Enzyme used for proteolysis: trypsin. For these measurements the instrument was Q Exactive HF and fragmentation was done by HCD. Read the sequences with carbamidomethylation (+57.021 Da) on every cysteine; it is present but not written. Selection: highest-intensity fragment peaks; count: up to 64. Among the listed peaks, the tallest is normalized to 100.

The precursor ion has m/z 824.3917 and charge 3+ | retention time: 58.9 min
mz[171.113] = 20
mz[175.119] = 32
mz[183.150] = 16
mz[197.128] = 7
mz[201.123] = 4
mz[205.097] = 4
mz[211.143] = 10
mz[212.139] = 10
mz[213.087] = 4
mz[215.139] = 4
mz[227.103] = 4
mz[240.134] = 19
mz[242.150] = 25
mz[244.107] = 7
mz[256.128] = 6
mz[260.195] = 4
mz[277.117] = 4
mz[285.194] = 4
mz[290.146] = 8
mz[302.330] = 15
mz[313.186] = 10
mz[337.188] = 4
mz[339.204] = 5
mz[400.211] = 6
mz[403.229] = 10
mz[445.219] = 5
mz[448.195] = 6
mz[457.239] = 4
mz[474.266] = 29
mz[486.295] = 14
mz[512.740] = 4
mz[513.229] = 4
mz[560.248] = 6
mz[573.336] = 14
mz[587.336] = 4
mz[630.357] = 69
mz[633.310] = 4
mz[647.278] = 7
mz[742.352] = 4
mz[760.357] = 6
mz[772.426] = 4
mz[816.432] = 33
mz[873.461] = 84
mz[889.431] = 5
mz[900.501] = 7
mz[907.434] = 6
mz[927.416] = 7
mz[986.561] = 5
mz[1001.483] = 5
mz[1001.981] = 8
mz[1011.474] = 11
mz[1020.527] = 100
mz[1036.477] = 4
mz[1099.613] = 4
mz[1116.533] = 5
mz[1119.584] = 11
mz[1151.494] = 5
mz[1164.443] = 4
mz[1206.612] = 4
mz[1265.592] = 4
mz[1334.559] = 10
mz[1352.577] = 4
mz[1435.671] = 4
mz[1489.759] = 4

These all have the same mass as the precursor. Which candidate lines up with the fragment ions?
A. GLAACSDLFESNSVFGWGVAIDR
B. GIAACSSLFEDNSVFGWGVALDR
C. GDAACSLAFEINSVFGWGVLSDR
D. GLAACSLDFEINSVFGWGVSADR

B fits best.

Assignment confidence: 0.99
Fragment assignments: 175.12 -> y1 | 290.15 -> y2 | 403.23 -> y3 | 474.27 -> y4 | 573.34 -> y5 | 630.36 -> y6 | 816.43 -> y7 | 873.46 -> y8 | 1020.53 -> y9 | 1119.58 -> y10 | 1206.61 -> y11 | 171.11 -> b2 | 242.15 -> b3 | 313.19 -> b4 | 560.25 -> b6 | 647.28 -> b7 | 760.36 -> b8 | 907.43 -> b9 | 1036.48 -> b10 | 1151.49 -> b11 | 1352.58 -> b13 | 457.24 -> y4-NH3 | 400.21 -> y7-NH3^2 | 742.35 -> b8-H2O | 889.43 -> b9-H2O | 1334.56 -> b13-H2O | 285.19 -> a4 | 201.12 -> internal-SL | 205.10 -> internal-FG | 244.11 -> internal-GW | 277.12 -> internal-FE | 448.20 -> internal-FGWG